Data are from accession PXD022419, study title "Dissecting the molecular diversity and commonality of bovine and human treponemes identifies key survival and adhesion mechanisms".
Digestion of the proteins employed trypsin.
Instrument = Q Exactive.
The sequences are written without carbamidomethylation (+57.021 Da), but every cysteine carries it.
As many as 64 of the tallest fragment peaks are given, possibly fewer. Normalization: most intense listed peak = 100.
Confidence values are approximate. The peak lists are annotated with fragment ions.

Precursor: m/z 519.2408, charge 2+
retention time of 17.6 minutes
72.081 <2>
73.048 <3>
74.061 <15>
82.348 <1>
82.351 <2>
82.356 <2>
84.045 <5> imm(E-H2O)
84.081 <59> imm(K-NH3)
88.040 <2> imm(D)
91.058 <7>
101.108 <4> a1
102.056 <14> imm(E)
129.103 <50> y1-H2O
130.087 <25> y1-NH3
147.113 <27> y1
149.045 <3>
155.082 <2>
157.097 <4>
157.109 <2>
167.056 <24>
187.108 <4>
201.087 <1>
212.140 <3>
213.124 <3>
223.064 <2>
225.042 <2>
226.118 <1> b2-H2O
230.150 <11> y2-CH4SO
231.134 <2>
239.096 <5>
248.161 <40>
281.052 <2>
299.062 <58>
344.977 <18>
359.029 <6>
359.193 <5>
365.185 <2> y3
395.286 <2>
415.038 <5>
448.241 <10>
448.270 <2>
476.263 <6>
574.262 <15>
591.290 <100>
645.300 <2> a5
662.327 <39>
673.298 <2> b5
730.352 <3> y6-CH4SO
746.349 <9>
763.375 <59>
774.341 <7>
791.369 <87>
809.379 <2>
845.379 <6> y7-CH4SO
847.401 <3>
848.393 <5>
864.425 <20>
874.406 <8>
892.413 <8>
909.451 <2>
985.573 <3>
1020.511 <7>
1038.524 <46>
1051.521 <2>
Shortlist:
* KDWENAM[Oxidation]K, likely
Measured neutral mass: 1036.467 Da